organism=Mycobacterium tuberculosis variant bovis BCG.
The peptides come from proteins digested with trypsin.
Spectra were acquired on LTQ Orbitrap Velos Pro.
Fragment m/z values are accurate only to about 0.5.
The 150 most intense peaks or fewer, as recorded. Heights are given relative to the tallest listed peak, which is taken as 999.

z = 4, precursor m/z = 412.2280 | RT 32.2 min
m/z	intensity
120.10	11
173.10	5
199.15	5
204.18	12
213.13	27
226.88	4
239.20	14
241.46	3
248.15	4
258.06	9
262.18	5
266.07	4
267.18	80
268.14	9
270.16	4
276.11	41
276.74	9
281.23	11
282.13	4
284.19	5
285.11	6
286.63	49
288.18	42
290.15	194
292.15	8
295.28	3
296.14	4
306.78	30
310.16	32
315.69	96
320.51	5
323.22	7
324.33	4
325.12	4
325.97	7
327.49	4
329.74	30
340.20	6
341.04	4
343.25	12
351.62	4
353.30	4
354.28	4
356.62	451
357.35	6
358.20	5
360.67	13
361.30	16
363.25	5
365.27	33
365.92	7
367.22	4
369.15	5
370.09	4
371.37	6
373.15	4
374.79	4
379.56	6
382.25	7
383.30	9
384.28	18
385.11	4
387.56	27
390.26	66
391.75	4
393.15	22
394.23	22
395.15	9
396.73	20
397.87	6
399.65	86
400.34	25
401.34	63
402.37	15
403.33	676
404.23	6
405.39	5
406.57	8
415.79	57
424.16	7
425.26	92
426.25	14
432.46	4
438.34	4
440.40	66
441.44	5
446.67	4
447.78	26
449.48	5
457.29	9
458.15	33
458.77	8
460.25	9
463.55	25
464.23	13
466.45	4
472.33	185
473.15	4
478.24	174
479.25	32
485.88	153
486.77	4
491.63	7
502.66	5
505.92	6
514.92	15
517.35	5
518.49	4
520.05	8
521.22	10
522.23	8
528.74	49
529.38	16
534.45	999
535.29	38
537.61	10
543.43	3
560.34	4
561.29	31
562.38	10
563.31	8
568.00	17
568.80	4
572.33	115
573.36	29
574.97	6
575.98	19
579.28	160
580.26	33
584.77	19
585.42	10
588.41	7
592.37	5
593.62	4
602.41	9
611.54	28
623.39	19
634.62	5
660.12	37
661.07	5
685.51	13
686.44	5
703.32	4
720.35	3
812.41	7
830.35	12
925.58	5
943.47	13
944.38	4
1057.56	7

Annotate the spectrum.
288.18 [y2 +IR]; 425.26 [y3 +H]; 213.13 [y3^2]; 572.33 [y4 +F]; 286.63 [y4^2]; 399.65 [y6^2 +LL]; 485.88 [y8^2 +GD]; 534.45 [y9^2 +P]; 356.62 [y9^3]; 310.16 [b3 +HTA]; 478.24 [b5 +PA]; 579.28 [b6 +T]; 290.15 [b6^2]; 561.29 [b6-H2O]; 329.74 [b7-H2O^2]; 415.79 [b9-H2O^2]; 472.33 [b10-H2O^2]; 528.74 [b11-H2O^2]; 426.25 [y3 isotope]; 479.25 [b5 isotope]; 562.38 [b6-H2O isotope]; 573.36 [y4 isotope]; 580.26 [b6 isotope]

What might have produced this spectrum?
HTAPATPGDLLFHIR
Reliability: firm

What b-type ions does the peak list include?
b3, b5 and b6.

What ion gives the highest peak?
That peak, m/z 534.45, is y9^2: the last 9 residues (PGDLLFHIR), charge 2+.